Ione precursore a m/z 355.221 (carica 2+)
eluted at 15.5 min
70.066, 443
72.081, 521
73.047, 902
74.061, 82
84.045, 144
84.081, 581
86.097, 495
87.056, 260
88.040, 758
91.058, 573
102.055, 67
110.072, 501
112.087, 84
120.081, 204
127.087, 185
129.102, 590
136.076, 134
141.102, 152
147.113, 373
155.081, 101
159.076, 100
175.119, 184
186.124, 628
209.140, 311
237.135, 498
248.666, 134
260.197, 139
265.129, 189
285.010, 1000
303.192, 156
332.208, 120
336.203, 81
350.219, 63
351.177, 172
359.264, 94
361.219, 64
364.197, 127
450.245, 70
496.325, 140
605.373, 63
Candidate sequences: none found
Observed mass: 708.427 Da

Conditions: Sample: Canis lupus familiaris. Recorded for this sample: strain: adipose-derived mesenchymal stem cells; material: secretome (conditioned culture medium); health: healthy donor; medium: serum-free DMEM low glucose, 48 h; extract: TCA/deoxycholate protein precipitation, trypsin digest. Enzyme: trypsin. Spectra from Q Exactive Plus.